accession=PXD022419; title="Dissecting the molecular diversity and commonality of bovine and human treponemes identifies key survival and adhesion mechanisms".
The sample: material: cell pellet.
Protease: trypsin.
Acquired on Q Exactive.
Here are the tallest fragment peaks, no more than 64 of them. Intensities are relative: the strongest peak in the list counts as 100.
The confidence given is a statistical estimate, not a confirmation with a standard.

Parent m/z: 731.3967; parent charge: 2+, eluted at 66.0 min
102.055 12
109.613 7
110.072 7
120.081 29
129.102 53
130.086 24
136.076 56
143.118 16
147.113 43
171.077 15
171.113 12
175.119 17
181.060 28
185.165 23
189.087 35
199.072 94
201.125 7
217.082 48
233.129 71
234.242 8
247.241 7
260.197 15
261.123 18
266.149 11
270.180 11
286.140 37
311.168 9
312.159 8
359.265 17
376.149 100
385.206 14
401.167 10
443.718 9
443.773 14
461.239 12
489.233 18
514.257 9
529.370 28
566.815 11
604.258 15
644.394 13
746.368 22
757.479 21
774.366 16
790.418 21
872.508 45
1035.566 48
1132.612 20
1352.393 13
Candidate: ESLPYDIDGLVIK
How sure: 99%
Mass error: +1.8 ppm
Intensity explained: 77%
Bonds covered: 10 of 12
Protein match: DNA ligase (ligA, A0A0B7GSA1)
Observed mass: 1460.779 Da
Assignments: 102.06 -> a1; 129.10 -> y1-H2O; 130.09 -> y1-NH3; 136.08 -> Imm-Y; 143.12 -> GL-CO internal; 147.11 -> y1; 171.11 -> GL internal; 189.09 -> a2; 199.07 -> b2-H2O; 201.13 -> SL internal; 217.08 -> b2; 233.13 -> PY-CO internal; 260.20 -> y2; 261.12 -> PY internal; 270.18 -> GLV internal; 286.14 -> IDG internal; 359.27 -> y3; 376.15 -> PYD internal; 385.21 -> DGLV internal; 401.17 -> DIDG internal; 461.24 -> SLPY internal; 489.23 -> LPYD internal; 529.37 -> y5; 566.82 -> y10(2+); 604.26 -> PYDID internal; 644.39 -> y6; 757.48 -> y7; 872.51 -> y8; 1035.57 -> y9; 1132.61 -> y10